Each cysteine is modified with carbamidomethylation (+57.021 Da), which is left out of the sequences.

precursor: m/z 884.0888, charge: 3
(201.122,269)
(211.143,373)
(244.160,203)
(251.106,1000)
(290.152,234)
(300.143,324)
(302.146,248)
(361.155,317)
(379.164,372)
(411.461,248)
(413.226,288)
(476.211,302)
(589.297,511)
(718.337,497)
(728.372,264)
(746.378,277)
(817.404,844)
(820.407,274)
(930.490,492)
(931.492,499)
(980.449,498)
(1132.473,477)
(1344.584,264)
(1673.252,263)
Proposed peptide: AFADALEVIPMALSENSGMNPIQTM, 90%
Mods: none; Molecular formula: C114H184N28O38S3; Precursor mass error: -1.6 ppm; Explained intensity: 61%; Bond coverage: 8 of 24; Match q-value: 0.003; Source protein: T-complex protein 1 subunit epsilon (Cct5, G3H7K5); Position in protein: 450-474; Organism: Cricetulus griseus; Neutral mass: 2649.245 Da; Residues whose order the peaks leave open: A1-A3, D4-A5, P10-I22, T24-M25
Assigned peaks:
(201.122,269) [internal LS]
(211.143,373) [internal IP]
(244.160,203) [?]
(251.106,1000) [y2]
(290.152,234) [b3]
(300.143,324) [?]
(302.146,248) [?]
(361.155,317) [y3-H2O]
(379.164,372) [y3]
(411.461,248) [?]
(413.226,288) [?]
(476.211,302) [b5]
(589.297,511) [b6]
(718.337,497) [b7]
(728.372,264) [?]
(746.378,277) [?]
(817.404,844) [b8]
(820.407,274) [?]
(930.490,492) [b9]
(931.492,499) [b9 iso1]
(980.449,498) [?]
(1132.473,477) [?]
(1344.584,264) [?]
(1673.252,263) [?]

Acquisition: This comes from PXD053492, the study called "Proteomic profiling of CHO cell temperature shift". Sample: Cricetulus griseus. The sample: strain: CHO-K1 (monoclonal antibody producing); material: cells; medium: SFM-II; treatment: temperature shift to 31 °C. The peptides result from digestion with trypsin. The spectra come from Orbitrap Eclipse, and fragmentation was by HCD.